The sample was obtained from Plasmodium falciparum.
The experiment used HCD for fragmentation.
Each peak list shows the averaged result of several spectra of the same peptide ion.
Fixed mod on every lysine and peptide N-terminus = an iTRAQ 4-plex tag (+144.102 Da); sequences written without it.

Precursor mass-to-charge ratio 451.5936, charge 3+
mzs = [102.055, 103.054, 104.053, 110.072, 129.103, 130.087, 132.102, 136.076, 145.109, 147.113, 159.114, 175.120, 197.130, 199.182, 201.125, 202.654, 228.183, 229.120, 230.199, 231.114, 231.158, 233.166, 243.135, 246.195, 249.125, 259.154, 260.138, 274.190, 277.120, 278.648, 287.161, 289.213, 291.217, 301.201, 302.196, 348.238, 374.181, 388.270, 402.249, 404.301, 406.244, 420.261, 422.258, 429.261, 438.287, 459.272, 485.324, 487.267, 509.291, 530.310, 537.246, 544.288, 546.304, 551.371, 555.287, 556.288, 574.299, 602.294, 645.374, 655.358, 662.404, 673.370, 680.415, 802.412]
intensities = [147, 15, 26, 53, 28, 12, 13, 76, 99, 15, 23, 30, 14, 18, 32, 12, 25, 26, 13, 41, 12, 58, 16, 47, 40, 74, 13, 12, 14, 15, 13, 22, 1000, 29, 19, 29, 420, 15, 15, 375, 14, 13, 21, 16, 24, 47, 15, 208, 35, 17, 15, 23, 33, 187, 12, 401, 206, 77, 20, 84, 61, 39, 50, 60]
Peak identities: 291.217 y1 +K | 404.301 y2 +I | 202.654 y2²⁺ | 551.371 y3 +F | 680.415 y4 +E | 259.154 b1 +N | 374.181 b2 +D | 487.267 b3 +L | 574.299 b4 +S | 673.370 b5 +V | 802.412 b6 +E | 274.190 y1-NH3 | 662.404 y4-H2O | 556.288 b4-H2O | 655.358 b5-H2O | 231.158 a1 | 459.272 a3 | 546.304 a4 | 645.374 a5 | 201.125 LS internal | 229.120 DL internal | 249.125 EF-CO internal | 277.120 EF internal | 102.055 Imm-E | 145.109 tag ion
Matches:
1. NDLSVEFIK	confident
Formula: C56[13C]6H101N13[15N]2O18
Monoisotopic mass: 1351.7591 Da
Intensity explained: 79%
Stretches of unproven order: none